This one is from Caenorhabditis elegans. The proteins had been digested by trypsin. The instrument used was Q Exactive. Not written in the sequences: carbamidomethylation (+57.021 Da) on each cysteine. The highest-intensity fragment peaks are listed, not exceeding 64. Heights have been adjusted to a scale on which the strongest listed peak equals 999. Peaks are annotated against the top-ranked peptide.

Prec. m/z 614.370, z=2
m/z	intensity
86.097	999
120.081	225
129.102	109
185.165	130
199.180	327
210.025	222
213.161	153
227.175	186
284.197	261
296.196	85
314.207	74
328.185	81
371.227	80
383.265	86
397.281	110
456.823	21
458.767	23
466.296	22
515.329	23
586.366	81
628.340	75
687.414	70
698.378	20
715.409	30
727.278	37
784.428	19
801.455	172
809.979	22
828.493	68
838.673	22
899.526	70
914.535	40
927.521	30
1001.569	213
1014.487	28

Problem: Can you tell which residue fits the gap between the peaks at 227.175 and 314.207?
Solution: The spacing of 87.032 matches serine (S), whose residue mass is 87.032.

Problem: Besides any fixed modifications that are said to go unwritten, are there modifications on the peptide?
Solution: No, none to report.

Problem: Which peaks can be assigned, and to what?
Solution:
| m/z | ion |
|---|---|
| 515.329 | y4 |
| 586.366 | y5 +A |
| 687.414 | y6 +T |
| 801.455 | y7 +N |
| 914.535 | y8 +L |
| 1001.569 | y9 +S |
| 227.175 | b2 +LL |
| 314.207 | b3 +S |
| 784.428 | y7-NH3 |
| 296.196 | b3-H2O |
| 199.180 | a2 |
| 86.097 | immonium L/I |

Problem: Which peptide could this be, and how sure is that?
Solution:
- LLSLNTANLLR (90%)

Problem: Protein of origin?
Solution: Disease resistance R13L4/SHOC-2-like LRR domain-containing protein (CELE_ZK546.2, Q23526), residues 166 to 176.